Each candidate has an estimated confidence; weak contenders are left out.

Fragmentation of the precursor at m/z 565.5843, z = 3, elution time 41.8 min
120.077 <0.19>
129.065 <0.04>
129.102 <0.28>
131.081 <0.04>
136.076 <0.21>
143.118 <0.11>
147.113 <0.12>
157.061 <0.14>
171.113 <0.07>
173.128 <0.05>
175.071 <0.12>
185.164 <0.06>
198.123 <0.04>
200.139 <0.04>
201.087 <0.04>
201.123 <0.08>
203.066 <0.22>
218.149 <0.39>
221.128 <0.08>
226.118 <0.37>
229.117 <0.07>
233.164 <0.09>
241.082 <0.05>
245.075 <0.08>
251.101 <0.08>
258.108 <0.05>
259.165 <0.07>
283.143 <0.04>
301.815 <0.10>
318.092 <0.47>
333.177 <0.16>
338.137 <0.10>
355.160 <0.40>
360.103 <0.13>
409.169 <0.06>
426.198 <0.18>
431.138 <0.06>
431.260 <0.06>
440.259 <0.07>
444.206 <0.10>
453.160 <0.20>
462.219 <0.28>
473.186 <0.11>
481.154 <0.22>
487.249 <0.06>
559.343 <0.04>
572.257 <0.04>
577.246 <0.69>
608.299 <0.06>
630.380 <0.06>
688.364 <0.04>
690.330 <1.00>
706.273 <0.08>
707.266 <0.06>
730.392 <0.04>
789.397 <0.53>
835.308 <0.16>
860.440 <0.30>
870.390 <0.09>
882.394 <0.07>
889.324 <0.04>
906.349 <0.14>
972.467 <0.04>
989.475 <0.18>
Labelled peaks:
- 147.113: y1
- 218.149: y2
- 333.177: y3
- 462.219: y4
- 577.246: y5
- 690.330: y6
- 789.397: y7
- 860.440: y8
- 989.475: y9
- 203.066: b2
- 318.092: b3
- 481.154: b4
- 706.273: b6
- 835.308: b7
- 906.349: b8
- 129.102: y1-H2O
- 200.139: y2-H2O
- 201.123: y2-NH3
- 444.206: y4-H2O
- 889.324: b8-NH3
- 175.071: a2
- 453.160: a4
- 143.118: internal-AV-CO
- 171.113: internal-AV
- 198.123: internal-PQ-CO
- 201.087: internal-EA
- 226.118: internal-PQ
- 229.117: internal-LD
- 245.075: internal-DE
- 258.108: internal-QE
- 355.160: internal-PQE
- 360.103: internal-DED
- 426.198: internal-PQEA
- 431.138: internal-DEDA
- 473.186: internal-LDED
- 136.076: Imm-Y
Proposed sequence: SDDYPQEAVLDEDAK
ID confidence: 0.99
Alternative assignments: none found
Elemental formula: C71H107N17O31; Calculated monoisotopic mass: 1693.7319 Da; Precursor mass error: -0.5 ppm; Matched intensity: 80%; Bonds covered: 12 of 14; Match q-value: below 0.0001; Taxon: Sordaria macrospora; Precursor neutral mass: 1693.731 Da

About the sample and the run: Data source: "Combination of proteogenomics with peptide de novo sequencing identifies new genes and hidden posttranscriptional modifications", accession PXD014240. Sample: Sordaria macrospora. Sample conditions: strain: R19027 (wild type); genotype: wild type; genome: PRJNA391581; material: mycelium; time: 7 days; medium: BMM liquid medium; method: trypsin digestion, pH 8. Protein cleavage by trypsin.